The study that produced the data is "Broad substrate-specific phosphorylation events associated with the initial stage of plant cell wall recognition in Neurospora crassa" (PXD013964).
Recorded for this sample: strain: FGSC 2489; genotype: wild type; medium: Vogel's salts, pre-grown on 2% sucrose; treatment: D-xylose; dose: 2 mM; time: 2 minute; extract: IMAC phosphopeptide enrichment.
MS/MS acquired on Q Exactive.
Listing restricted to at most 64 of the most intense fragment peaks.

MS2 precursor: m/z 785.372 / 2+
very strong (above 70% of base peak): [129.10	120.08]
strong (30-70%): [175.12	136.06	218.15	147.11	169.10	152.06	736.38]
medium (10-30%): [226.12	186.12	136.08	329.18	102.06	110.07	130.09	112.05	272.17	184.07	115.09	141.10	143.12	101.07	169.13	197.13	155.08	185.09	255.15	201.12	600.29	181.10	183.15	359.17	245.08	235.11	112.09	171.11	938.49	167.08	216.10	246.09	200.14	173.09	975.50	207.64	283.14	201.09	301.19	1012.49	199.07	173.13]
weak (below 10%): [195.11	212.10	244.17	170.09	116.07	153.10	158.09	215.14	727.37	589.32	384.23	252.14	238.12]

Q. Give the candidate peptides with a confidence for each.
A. KGS[+79.9663]ELGTLDELEAK
Est. probability: 0.98

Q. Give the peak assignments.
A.
102.06: imm E
129.10: y1-H2O
130.09: y1-NH3
147.11: y1
169.10: b2-NH3
186.12: b2
200.14: y2-H2O
201.12: y2-NH3
218.15: y2
255.15: b3-H3PO4
329.18: y3-H2O
589.32: y5
736.38: prec-H3PO4(2+)
975.50: y9
1012.49: b10-H3PO4

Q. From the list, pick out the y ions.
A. y1, y2, y5 and y9.